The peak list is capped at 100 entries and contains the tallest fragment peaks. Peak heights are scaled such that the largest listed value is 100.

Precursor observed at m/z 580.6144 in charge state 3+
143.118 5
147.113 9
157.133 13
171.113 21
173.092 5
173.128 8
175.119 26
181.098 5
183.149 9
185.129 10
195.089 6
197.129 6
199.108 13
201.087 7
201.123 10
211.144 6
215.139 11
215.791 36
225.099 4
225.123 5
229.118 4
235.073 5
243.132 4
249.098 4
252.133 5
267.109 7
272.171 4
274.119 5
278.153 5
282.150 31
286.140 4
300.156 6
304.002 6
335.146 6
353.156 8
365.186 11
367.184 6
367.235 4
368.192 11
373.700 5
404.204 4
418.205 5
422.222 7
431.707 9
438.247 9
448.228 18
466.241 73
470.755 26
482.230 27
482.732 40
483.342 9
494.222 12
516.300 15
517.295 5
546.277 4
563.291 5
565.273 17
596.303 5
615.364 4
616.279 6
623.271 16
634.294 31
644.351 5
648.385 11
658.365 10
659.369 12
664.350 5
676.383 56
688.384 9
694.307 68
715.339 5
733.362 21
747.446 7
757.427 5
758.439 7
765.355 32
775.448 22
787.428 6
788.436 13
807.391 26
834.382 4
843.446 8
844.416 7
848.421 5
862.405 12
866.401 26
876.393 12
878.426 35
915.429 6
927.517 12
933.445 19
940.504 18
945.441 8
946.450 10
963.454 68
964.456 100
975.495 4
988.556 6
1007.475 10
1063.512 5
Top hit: EHPGVNVEALAEESMK
Reliability: 99%
Formula: C73H118N20O27S
Theoretical neutral mass: 1738.8196 Da
Precursor error: +1.0 ppm
Bonds covered: 11 of 15
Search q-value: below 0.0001
Ion assignments: 147.113 -> y1, 249.098 -> b2-H2O, 267.109 -> b2, 278.153 -> y2, 300.156 -> VEA internal, 365.186 -> y3, 367.184 -> b7++, 368.192 -> PGVN internal, 404.204 -> y7++, 431.707 -> b8++, 494.222 -> y4, 596.303 -> PGVNVE internal, 616.279 -> b6-H2O, 623.271 -> y5, 634.294 -> b6, 694.307 -> y6, 733.362 -> b7, 807.391 -> y7, 862.405 -> b8, 878.426 -> y8, 915.429 -> b9-H2O, 933.445 -> b9, 1007.475 -> y9
Probable second peptide in the scan: HGGTIPIVPTAEFQDR [z=3] - 175.119 -> y1, 195.089 -> b2, 353.156 -> b4, 418.205 -> y3, 466.241 -> b5, 563.291 -> b6, 565.273 -> y4, 765.355 -> y6, 775.448 -> b8, 866.401 -> y7, 963.454 -> y8

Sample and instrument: Source species: Bos taurus. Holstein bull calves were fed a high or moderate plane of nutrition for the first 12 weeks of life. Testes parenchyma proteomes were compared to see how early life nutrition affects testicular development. The sample: material: testes parenchyma. Digestion protease: trypsin. Instrument used: Q Exactive. Fragmentation used: HCD.